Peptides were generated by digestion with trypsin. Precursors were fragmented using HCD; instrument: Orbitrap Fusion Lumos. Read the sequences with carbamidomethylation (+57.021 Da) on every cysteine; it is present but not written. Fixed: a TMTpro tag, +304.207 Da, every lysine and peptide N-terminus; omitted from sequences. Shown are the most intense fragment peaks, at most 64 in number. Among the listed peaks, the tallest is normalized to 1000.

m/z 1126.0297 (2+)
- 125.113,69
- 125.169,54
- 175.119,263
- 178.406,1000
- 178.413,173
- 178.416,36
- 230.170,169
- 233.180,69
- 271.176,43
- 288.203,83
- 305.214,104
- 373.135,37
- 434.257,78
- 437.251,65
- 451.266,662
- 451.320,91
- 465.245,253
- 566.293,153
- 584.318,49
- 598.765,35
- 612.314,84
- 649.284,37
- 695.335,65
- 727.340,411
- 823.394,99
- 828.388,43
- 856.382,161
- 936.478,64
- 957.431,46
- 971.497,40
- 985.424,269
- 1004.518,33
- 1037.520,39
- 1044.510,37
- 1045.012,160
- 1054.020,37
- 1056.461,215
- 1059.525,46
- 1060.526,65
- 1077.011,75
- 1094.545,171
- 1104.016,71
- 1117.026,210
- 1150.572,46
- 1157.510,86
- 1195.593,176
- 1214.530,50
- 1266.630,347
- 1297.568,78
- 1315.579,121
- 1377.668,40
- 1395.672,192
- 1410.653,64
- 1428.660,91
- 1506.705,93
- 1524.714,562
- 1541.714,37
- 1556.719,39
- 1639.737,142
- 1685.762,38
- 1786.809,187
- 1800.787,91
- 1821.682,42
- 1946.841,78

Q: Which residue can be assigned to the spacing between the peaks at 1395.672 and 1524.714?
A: The interval measures 129.042 and matches glutamate (E), residue mass 129.043.

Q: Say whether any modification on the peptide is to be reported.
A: Negative.

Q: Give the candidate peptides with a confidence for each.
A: CFDEEATGTIQEDYLR
P(correct): 0.99
Not ruled out: nothing close

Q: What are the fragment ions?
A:
175.119: y1
271.176: y2-17
288.203: y2
305.214: whole tag
373.135: internal-QED
437.251: a1
451.266: y3
465.245: b1
566.293: y4
584.318: a2
612.314: b2
695.335: y5
727.340: b3
823.394: y6
828.388: a4
856.382: b4
936.478: y7
957.431: a5
985.424: b5
1037.520: y8
1056.461: b6
1094.545: y9
1117.026: parent-18(2+)
1157.510: b7
1195.593: y10
1214.530: b8
1266.630: y11
1297.568: b9-18
1315.579: b9
1377.668: y12-18
1395.672: y12
1410.653: b10-18
1428.660: b10
1506.705: y13-18
1524.714: y13
1556.719: b11
1639.737: y14
1685.762: b12
1786.809: y15
1800.787: b13
1946.841: b14-17

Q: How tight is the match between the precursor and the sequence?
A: The error is +0.6 ppm, given a calculated m/z of 1126.0290.

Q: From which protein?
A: Myosin regulatory light chain 12A (MYL12A, P19105), residues 108 to 123 (not unique: other genes encoding it, 1).

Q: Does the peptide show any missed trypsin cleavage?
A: Count: 0.